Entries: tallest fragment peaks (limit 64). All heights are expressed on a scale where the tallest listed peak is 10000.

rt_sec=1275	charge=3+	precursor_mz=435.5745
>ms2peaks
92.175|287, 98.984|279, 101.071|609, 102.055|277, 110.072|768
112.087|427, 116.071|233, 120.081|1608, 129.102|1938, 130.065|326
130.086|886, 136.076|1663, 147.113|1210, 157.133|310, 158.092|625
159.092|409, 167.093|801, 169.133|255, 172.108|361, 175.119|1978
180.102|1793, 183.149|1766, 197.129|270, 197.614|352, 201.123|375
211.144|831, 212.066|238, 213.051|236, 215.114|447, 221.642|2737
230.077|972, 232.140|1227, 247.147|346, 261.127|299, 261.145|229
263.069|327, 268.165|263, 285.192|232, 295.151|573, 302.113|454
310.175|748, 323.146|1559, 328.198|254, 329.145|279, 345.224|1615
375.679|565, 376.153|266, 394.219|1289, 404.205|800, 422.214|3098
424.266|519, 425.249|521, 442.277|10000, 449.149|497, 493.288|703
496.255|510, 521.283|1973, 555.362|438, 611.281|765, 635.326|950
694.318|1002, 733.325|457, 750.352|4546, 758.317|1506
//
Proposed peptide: (cam)-HQVVNDLPLGR (45%); H(cam)QVVNDLPLGR (25%)
Precursor neutral mass: 1303.702 Da
Matched peaks (top candidate): 101.071 (imm Q); 110.072 (imm H); 112.087 (imm R-NH3); 158.092 (y1-NH3+); 167.093 (a1+); 175.119 (y1+); 183.149 (int. LP-CO); 211.144 (int. LP); 215.114 (y2-NH3+); 221.642 (y4++); 230.077 (int. ND); 232.140 (y2+); 261.145 (b4++); 268.165 (int. PLG); 295.151 (a2+); 323.146 (b2+); 328.198 (y3-NH3+); 329.145 (int. VND); 345.224 (y3+); 375.679 (b6++); 394.219 (a3+); 404.205 (b3-H2O+); 422.214 (b3+); 424.266 (y4-H2O+); 425.249 (y4-NH3+); 442.277 (y4+); 493.288 (a4+); 521.283 (b4+); 555.362 (y5+); 635.326 (b5+); 733.325 (b6-NH3+); 750.352 (b6+)

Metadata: organism=Aliivibrio salmonicida LFI1238. Proteins were digested with trypsin. Data were collected with HCD fragmentation on Q Exactive.